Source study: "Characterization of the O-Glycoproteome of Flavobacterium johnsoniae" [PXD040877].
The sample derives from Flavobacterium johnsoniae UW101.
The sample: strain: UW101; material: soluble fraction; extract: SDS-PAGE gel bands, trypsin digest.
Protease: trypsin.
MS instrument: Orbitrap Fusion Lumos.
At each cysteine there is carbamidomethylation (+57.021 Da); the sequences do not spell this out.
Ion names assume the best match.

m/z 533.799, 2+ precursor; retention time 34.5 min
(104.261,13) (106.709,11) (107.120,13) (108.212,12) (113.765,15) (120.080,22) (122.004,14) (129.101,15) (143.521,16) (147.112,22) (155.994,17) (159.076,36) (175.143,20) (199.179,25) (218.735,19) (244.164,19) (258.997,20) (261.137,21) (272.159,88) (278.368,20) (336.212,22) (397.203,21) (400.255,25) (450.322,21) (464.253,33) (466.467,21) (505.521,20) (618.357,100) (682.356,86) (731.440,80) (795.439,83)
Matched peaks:
m/z 120.080: imm. F
m/z 129.101: y1-H2O
m/z 147.112: y1
m/z 159.076: b2
m/z 244.164: a3
m/z 272.159: b3
m/z 400.255: y4-CH4SO
m/z 464.253: y4
m/z 618.357: y6-CH4SO
m/z 682.356: y6
m/z 731.440: y7-CH4SO
m/z 795.439: y7
Peptide matches:
- TGILFAGM[+15.9949]LK - 99%
Protein: SSS sodium solute transporter superfamily (Fjoh_1112, A5FKW8)
Observed mass: 1065.583 Da